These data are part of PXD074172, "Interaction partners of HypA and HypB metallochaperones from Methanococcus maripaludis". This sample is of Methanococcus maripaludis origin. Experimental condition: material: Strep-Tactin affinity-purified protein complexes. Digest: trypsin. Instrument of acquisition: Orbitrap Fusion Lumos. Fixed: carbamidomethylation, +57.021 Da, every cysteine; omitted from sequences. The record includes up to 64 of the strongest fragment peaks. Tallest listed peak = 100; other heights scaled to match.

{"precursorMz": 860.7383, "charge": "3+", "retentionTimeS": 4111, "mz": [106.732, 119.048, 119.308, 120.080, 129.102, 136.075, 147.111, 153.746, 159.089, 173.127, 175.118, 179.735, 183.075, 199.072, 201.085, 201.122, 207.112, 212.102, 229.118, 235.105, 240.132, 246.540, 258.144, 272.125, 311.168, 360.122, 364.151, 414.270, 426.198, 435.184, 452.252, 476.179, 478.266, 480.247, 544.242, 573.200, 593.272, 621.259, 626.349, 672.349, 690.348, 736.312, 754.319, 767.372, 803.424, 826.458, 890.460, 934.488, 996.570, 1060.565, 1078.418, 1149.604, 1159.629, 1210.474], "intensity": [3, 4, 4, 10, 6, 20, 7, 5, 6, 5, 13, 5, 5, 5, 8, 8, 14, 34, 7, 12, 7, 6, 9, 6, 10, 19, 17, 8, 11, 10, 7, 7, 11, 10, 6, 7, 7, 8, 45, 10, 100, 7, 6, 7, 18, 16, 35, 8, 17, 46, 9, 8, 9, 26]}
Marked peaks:
| m/z | ion |
|---|---|
| 147.11 | y1 |
| 478.27 | y4 |
| 690.35 | y6 |
| 803.42 | y7 |
| 890.46 | y8 |
| 1060.57 | y10 |
| 1159.63 | y11 |
| 235.11 | b2 |
| 364.15 | b3 |
| 435.18 | b4 |
| 621.26 | b5 |
| 1210.47 | b10 |
| 129.10 | y1-18 |
| 201.12 | y2-17 |
| 414.27 | y4-64 |
| 626.35 | y6-64 |
| 826.46 | y8-64 |
| 996.57 | y10-64 |
| 1078.42 | b9-17 |
| 207.11 | a2 |
| 183.08 | int(AE-18) |
| 201.09 | int(AE) |
| 212.10 | int(PN) |
| 240.13 | int(GLS-18) |
| 258.14 | int(GLS) |
| 311.17 | int(PNV) |
| 360.12 | int(PDM[Oxidation]) |
| 426.20 | int(VDPN) |
| 476.18 | int(TCVD) |
| 544.24 | int(PDM[Oxidation]LA) |
| 136.08 | Imm-Y |
| 159.09 | Imm-W |
Assignment: YAEAWNTCVDPNVGLSIPDM[Oxidation]LAK
Confidence in the match: high, 99%
Modified residues: oxidation on M20 | Bonds covered: 12 of 22 | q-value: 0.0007 | Residues the ladder does not order: Y1-A2, N6-D10, P11-N12, G14-L15, P18-D19, M20-A22